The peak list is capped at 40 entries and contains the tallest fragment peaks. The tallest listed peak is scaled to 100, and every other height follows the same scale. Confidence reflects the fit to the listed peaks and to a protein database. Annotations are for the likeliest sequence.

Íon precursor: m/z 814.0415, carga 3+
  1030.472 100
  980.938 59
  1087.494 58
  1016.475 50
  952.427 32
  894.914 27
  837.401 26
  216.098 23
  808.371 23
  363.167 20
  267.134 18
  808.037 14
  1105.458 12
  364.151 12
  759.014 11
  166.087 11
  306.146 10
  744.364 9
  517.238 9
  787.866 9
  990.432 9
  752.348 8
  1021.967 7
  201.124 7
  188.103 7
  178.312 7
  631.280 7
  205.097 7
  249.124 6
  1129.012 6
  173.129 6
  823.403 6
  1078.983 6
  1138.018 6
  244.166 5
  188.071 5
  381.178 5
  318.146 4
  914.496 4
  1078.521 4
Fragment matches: y1 at 166.087, y2 at 267.134, y3 at 381.178, b5 at 517.238, b6 at 631.280, b7 at 744.364, b9 at 990.432, b10 at 1105.458, b13^2 at 752.348, b14^2 at 787.866, b15^2 at 837.401, b16^2 at 894.914, b17^2 at 952.427, b18^2 at 980.938, b19^2 at 1030.472, b20^2 at 1087.494, b21^2 at 1138.018, y2-H2O at 249.124, y3-H2O at 363.167, y3-NH3 at 364.151, b19-NH3^2 at 1021.967, b20-NH3^2 at 1078.983, b21-H2O^2 at 1129.012, precursor-H2O^3 at 808.037, precursor-NH3^3 at 808.371, internal NT-CO at 188.103, internal NT at 216.098
Putative IDs: {"RGSTDNLMDDIERAVDDGVNTF": 0.99}
Mods: none
Formula: C99H158N30O40S
Matched intensity: 81%
Cleavages seen: 14 of 21
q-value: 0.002
Source protein: T-complex protein 1 subunit theta (CCT8, P50990)
Position in protein: 378-399
Organism: Homo sapiens
Residues whose order the peaks leave open: R1-D5, M8-D9, I11-R13

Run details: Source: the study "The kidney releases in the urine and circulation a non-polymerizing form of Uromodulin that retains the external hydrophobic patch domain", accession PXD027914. The sample comes from Homo sapiens. Conditions of this sample: method: Orbitrap Fusion Lumos, chymotrypsin digest, EThcD. Protease: chymotrypsin. Fragmentation | HCD.